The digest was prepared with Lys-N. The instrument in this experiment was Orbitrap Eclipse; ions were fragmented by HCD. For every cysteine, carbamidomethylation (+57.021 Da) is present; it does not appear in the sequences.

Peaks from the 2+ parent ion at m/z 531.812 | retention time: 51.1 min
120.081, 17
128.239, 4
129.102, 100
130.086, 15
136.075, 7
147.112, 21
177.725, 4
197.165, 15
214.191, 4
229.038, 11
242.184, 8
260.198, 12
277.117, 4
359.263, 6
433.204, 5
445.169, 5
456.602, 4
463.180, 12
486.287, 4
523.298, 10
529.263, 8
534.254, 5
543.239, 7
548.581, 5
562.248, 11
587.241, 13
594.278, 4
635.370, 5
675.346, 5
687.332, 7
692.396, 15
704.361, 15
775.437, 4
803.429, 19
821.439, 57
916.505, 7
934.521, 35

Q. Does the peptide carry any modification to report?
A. No, none.

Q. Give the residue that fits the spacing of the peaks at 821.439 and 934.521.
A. Subtraction gives 113.082, which matches the residue mass of leucine or isoleucine (L/I) (113.084).

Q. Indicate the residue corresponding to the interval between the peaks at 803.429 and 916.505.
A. The spacing of 113.076 matches leucine or isoleucine (L/I), whose residue mass is 113.084.

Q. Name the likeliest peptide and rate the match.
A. KIEGFEVLK 99%

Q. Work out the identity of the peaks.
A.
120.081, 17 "F immonium"
128.239, 4 "n/a"
129.102, 100 "y1-18"
130.086, 15 "y1-17"
136.075, 7 "n/a"
147.112, 21 "y1"
177.725, 4 "n/a"
197.165, 15 "n/a"
214.191, 4 "a2"
229.038, 11 "n/a"
242.184, 8 "b2"
260.198, 12 "y2"
277.117, 4 "int(FE)"
359.263, 6 "y3"
433.204, 5 "int(GFEV)"
445.169, 5 "n/a"
456.602, 4 "n/a"
463.180, 12 "int(EGFE)"
486.287, 4 "n/a"
523.298, 10 "precursor-17^2"
529.263, 8 "n/a"
534.254, 5 "n/a"
543.239, 7 "n/a"
548.581, 5 "n/a"
562.248, 11 "n/a"
587.241, 13 "n/a"
594.278, 4 "n/a"
635.370, 5 "y5"
675.346, 5 "n/a"
687.332, 7 "b6-17"
692.396, 15 "y6"
704.361, 15 "b6"
775.437, 4 "a7"
803.429, 19 "b7"
821.439, 57 "y7"
916.505, 7 "b8"
934.521, 35 "y8"